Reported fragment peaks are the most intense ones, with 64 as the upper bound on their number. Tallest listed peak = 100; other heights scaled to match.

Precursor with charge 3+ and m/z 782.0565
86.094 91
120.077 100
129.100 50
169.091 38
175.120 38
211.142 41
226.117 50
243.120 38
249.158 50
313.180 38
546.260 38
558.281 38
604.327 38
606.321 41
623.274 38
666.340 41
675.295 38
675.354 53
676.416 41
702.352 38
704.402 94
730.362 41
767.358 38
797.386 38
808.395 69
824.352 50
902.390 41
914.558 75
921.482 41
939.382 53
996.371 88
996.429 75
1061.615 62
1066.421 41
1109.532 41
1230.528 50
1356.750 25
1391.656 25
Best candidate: KYWLLPIFSSLGDGC[Carbamidomethyl]SFPTR
Estimated confidence: 0.90
Mods: carbamidomethylation on C15
Monoisotopic mass: 2343.1722 Da
Mass error: -10.4 ppm
Backbone bonds with an ion: 5 of 19
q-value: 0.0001
Residues whose order the peaks leave open: K1-I7, S9-L11, G12-G14, C15-T19
Fragment assignments:
175.120 → y1
546.260 → y10-H2O(2+)
767.358 → y6
914.558 → b7
996.429 → y9
1061.615 → b8

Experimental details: The biological source of the sample is Homo sapiens. iPSC (585A1) protein digest analysed without prefractionation on a 2-m monolithic silica C18 capillary column, TripleTOF 5600; searched with ProteinPilot, X!Tandem and Comet against UniProt/Swiss-Prot human, 1% FDR. Sample details: strain: 585A1 induced pluripotent stem cell line; material: cells. Cleavage enzyme: trypsin. For these measurements the instrument was TripleTOF 5600.